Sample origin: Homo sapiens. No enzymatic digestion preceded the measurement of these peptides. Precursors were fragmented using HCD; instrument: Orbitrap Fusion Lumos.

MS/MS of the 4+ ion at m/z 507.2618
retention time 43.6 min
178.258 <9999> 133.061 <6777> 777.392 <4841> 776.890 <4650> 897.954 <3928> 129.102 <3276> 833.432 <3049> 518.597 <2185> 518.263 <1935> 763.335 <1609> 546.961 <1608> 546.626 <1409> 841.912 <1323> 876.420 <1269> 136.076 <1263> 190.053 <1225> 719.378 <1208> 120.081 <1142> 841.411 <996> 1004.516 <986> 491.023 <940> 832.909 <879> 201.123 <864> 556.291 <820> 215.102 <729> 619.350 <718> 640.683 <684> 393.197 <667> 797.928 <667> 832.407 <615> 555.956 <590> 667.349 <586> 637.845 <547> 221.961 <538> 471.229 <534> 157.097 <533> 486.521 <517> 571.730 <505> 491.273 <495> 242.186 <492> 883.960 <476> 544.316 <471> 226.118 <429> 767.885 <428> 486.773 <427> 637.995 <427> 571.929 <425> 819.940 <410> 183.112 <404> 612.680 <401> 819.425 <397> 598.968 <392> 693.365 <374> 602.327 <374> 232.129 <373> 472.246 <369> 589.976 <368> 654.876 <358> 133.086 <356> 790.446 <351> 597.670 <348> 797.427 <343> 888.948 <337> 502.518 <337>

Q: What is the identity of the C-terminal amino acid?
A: Asparagine, i.e. N.

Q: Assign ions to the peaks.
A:
y1 +N 133.061
y2 +V 232.129
b4 471.229
b6 +YE 763.335
b7 +L 876.420
b8 +K 1004.516
b10^2 +KA 602.327
b11^2 +A 637.845
b12^2 +Y 719.378
b13^2 +D 776.890
b13^3 518.263
b14^2 +I 833.432
b14^3 555.956
b15^2 +E 897.954
b15^3 598.968
y2-NH3 215.102
b13-H2O^2 767.885
b15-H2O^2 888.948
internal LK 242.186
imm. Y 136.076
b13^3 M+1 518.597
b14^3 M+1 556.291
b13^2 M+1 777.392

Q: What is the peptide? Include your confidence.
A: AQRDYELKKAAYDIEVN [high, 99%]

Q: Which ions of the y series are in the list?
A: y1 and y2.

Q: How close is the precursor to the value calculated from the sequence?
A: From the calculated m/z, 507.2615, an error of +0.7 ppm follows.